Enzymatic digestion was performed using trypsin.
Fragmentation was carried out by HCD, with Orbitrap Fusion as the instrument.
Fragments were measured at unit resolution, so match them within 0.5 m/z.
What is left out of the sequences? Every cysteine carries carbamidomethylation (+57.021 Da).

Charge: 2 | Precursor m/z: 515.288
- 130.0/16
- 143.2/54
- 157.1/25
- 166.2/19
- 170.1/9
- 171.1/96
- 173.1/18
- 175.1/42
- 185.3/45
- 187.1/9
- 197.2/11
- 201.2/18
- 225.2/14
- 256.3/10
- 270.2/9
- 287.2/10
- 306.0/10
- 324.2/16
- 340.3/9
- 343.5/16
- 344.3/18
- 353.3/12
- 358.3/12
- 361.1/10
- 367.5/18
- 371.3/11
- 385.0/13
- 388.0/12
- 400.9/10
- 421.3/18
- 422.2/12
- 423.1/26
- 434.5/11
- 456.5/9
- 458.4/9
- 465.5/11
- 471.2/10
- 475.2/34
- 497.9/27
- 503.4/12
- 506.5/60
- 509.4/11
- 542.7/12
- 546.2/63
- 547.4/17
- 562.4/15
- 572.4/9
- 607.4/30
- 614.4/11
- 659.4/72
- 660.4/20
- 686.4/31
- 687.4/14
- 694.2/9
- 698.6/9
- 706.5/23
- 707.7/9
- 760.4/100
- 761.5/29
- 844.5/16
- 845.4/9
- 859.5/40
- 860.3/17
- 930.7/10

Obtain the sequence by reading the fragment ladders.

Precursor at m/z 515.288 and 2+, hence neutral mass 1028.561 Da.

y ladder as read from the C-terminus, with water plus a proton (19.018) as the base:
y1 175.1: +156.1 = R
y? 361.1: +186.0 = a gap consistent with W, or A + D, or E + G, or S + V
y? 475.2: +114.1 = N
y? 546.2: +71.0 = A
y? 659.4: +113.2 = L/I
y? 760.4: +101.0 = T
y? 859.5: +99.1 = V
From: last y ion; to: whole peptide (MH+); difference: 170.1 = a gap consistent with A + V, or G + L/I

b series, N-terminal end first, starting from the mass of a proton (1.007):
b2 171.1: +170.1 = a gap consistent with A + V, or G + L/I
b3 270.2: +99.1 = V
b4 371.3: +101.1 = T

These singly charged ions give only part of the sequence: [gap 170.1]VTLAN[gap 186.0]R. Any L could be I.

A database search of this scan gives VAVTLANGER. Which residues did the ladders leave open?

170.1: VA, 170.106 by calculation
186.0: GE, 186.064 by calculation
Total: 1028.561 Da calculated, 1028.561 Da from the precursor.

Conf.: 99%
Matched peaks: a2 at 143.2; y1-H2O at 157.1; b2 at 171.1; y1 at 175.1; b3 at 270.2; y2-NH3 at 287.2; b4-H2O at 353.3; y3 at 361.1; b4 at 371.3; y4 at 475.2; prec-H2O^2 at 506.5; y5 at 546.2; y5 iso1 at 547.4; y6 at 659.4; y6 iso1 at 660.4; y7 at 760.4; y7 iso1 at 761.5; y8 at 859.5